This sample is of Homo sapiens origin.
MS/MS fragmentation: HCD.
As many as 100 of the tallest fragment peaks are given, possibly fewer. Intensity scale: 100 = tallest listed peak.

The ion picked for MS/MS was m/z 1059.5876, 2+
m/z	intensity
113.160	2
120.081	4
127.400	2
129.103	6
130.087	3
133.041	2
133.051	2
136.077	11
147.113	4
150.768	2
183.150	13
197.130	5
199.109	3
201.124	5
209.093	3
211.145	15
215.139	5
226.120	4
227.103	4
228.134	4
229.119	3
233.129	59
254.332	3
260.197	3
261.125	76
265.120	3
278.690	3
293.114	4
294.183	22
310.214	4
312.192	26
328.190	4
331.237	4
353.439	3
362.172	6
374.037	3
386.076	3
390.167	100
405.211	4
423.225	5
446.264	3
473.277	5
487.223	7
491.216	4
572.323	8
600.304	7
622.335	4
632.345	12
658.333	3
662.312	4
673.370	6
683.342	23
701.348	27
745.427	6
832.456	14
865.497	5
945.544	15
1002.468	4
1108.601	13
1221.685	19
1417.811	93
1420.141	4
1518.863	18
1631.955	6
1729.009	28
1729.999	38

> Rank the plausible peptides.
PYEPLTPVLYLSLWDALK, very strong

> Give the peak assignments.
390.167 -> b3 | 1417.811 -> y12 | 261.125 -> b2 | 233.129 -> a2 | 1729.999 -> y15 iso1 | 1729.009 -> y15 | 701.348 -> b6 | 312.192 -> int PLT | 683.342 -> b6-H2O | 294.183 -> int PLT-H2O | 1221.685 -> y10 | 1518.863 -> y13 | 945.544 -> y8 | 211.145 -> int PL | 832.456 -> y7 | 183.150 -> int PL-CO | 1108.601 -> y9 | 632.345 -> y5 | 136.077 -> imm. Y | 600.304 -> b5 | 487.223 -> b4 | 362.172 -> a3 | 129.103 -> y1-H2O | 745.427 -> y6 | 1631.955 -> y14 | 197.130 -> int PV | 201.124 -> int LS | 215.139 -> int LT | 473.277 -> int PVLY | 227.103 -> int EP | 147.113 -> y1 | 293.114 -> int YE | 310.214 -> int PVL | 331.237 -> y3 | 199.109 -> int TP | 260.197 -> y2 | 446.264 -> y4 | 130.087 -> y1-NH3 | 265.120 -> int YE-CO | 209.093 -> int EP-H2O

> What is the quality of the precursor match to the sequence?
Calc. m/z 1059.5797, error +7.4 ppm.